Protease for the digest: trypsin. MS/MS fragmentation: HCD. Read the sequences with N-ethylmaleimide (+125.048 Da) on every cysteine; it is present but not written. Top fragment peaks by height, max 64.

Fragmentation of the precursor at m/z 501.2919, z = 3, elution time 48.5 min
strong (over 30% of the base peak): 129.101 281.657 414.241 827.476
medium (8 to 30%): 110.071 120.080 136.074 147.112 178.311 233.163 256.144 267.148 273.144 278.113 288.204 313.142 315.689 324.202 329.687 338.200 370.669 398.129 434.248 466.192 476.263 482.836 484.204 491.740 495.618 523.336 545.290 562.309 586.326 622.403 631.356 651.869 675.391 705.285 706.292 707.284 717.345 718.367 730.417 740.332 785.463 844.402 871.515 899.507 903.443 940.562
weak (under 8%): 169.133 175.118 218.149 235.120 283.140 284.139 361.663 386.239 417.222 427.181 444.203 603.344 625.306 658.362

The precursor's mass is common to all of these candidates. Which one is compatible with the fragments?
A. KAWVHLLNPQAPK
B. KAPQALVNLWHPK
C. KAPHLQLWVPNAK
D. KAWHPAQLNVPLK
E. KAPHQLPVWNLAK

E - KAPHQLPVWNLAK. Looking at matched b and y ions, we get 2 for A, 3 for B, 9 for C, 2 for D and 16 for E.

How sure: high, 99%
Explained peaks: imm H at 110.071, y1-H2O at 129.101, y1 at 147.112, y2 at 218.149, internal PH at 235.120, b5-NH3^2 at 273.144, b5^2 at 281.657, b6-NH3^2 at 329.687, b6^2 at 338.200, y7^2 at 414.241, b4-NH3 at 417.222, b4 at 434.248, internal PHQL at 476.263, parent-NH3^3 at 495.618, b5-NH3 at 545.290, b5 at 562.309, b10^2 at 586.326, y10^2 at 603.344, y5 at 631.356, y11^2 at 651.869, b6-NH3 at 658.362, b6 at 675.391, y6 at 730.417, y7 at 827.476, b8 at 871.515, y8 at 940.562